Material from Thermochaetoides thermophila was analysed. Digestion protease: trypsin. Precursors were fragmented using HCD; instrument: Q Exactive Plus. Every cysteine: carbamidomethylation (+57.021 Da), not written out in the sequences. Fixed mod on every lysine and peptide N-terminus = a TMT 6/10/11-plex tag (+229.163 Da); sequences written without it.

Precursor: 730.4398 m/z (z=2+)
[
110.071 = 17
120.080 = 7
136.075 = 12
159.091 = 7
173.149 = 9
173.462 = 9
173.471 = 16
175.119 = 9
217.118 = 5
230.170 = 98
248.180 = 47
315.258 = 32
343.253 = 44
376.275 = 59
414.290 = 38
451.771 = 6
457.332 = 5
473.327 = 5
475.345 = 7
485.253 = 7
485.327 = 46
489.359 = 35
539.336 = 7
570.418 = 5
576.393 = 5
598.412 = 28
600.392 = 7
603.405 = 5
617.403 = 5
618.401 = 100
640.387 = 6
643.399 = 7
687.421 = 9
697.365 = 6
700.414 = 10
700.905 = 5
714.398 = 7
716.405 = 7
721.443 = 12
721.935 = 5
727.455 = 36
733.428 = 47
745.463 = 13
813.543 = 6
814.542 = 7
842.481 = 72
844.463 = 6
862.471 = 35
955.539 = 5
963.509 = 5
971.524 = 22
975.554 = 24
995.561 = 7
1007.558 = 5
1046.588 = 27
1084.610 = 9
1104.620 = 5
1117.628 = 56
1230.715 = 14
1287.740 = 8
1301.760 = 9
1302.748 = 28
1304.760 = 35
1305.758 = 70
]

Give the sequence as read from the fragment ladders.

With a charge of 2+, the precursor at m/z 730.4398 amounts to 1458.865 Da as a neutral molecule.

The y-ion series, read from the C-terminus, with a start of 19.018 (water plus a proton):
y1 376.275: +357.257 = K(+229.16)
y2 489.359: +113.084 = L/I
y3 618.401: +129.042 = E
y4 733.428: +115.027 = tentatively D
y5 862.471: +129.043 = E
y6 975.554: +113.083 = L/I
y7 1046.588: +71.034 = A
y8 1117.628: +71.040 = A
Interval from the last y ion to the full peptide (MH+): 342.24 = L/I with the terminal +229.16

Reading the b ions from the N-terminus, with a proton (1.007) as the start:
b1 343.253: +342.246 = L/I with the terminal +229.16
b2 414.290: +71.037 = A
b3 485.327: +71.037 = A
b4 598.412: +113.085 = L/I
b5 727.455: +129.043 = E
b6 842.481: +115.026 = tentatively D
b7 971.524: +129.043 = E
b8 1084.610: +113.086 = L/I
MH+ minus water minus the last b ion: 357.25 = K(+229.16)

Result: LAALE[gap 115.026]ELK, incomplete where a mass is shown. Each L may be isoleucine.

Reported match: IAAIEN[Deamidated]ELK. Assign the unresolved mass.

115.026 = N[Deamidated] (calculated 115.027)
Its calculated mass is 1458.870 Da, and the precursor gives 1458.865.

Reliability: very strong, 99%
Fragment annotation: 230.17 -> tag ion | 315.26 -> a1 | 343.25 -> b1 | 376.28 -> y1 | 414.29 -> b2 | 457.33 -> a3 | 485.33 -> b3 | 489.36 -> y2 | 570.42 -> a4 | 598.41 -> b4 | 600.39 -> y3-H2O | 618.40 -> y3 | 716.41 -> y4-NH3 | 721.44 -> precursor-H2O 2+ | 727.46 -> b5 | 733.43 -> y4 | 842.48 -> b6 | 844.46 -> y5-H2O | 862.47 -> y5 | 971.52 -> b7 | 975.55 -> y6 | 1046.59 -> y7 | 1084.61 -> b8 | 1117.63 -> y8